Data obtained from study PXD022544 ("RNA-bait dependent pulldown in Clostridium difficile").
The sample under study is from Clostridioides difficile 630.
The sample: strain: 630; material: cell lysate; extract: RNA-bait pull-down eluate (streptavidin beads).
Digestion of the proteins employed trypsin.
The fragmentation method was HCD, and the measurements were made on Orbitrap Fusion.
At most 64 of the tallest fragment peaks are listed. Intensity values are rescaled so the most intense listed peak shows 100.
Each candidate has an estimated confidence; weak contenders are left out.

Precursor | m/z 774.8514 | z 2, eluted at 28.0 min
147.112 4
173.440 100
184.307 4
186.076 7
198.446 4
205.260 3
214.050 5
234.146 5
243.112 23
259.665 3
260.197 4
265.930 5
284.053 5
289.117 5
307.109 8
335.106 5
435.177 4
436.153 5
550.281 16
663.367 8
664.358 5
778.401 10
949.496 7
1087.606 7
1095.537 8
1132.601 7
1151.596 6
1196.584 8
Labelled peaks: 147.112 y1+ +K | 234.146 y2+ +S | 550.281 y6+ | 663.367 y7+ +I | 778.401 y8+ +D | 1095.537 y11+ +M(+15.99)GL | 1196.584 y12+ +T | 289.117 b2-CH4SO+ | 335.106 b2-H2O+ | 436.153 b3-H2O+
Candidates: {"(+42.01)-M(+15.99)YTM(+15.99)GLDIGSTASK": "99%"}
Modifications: acetylation on the N-terminus, oxidation on M1 and oxidation on M4
Chemical formula: C64H105N15O25S2
Precursor error: +2.3 ppm
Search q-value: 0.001
Protein match: 2-hydroxyisocaproyl-CoA dehydratase activator (hadI, Q5U925)
Neutral mass: 1547.688 Da